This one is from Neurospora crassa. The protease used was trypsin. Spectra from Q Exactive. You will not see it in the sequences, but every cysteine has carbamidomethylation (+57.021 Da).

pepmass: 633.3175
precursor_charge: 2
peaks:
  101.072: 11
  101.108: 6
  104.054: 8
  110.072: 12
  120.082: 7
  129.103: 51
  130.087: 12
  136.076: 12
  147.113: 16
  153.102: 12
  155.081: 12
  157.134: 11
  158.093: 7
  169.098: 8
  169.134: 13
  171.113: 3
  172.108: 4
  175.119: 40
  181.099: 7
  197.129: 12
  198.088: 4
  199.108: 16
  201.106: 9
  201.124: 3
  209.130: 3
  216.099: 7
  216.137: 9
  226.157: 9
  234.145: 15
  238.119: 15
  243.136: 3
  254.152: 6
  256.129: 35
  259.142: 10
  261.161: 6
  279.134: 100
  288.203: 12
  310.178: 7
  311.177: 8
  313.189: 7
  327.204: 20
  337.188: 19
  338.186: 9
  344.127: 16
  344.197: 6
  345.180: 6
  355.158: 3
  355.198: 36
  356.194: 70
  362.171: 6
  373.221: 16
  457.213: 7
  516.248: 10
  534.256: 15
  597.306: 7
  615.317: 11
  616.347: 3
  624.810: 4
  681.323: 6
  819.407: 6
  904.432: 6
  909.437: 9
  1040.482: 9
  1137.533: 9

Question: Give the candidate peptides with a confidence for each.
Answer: KPMDLSTMQSK
Confidence in the match: secure
Alternatives: nothing close

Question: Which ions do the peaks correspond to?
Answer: 129.103 -> y1-H2O; 147.113 -> y1; 234.145 -> y2; 130.087 -> y1-NH3; 101.072 -> Q immonium; 909.437 -> y8; 1137.533 -> y10; 1040.482 -> y9; 216.137 -> y2-H2O; 226.157 -> b2; 104.054 -> M immonium; 681.323 -> y6; 344.197 -> y3-H2O; 345.180 -> y3-NH3; 904.432 -> b8; 101.108 -> a1; 624.810 -> parent-NH3 2+; 209.130 -> b2-NH3

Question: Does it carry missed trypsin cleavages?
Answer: No, none.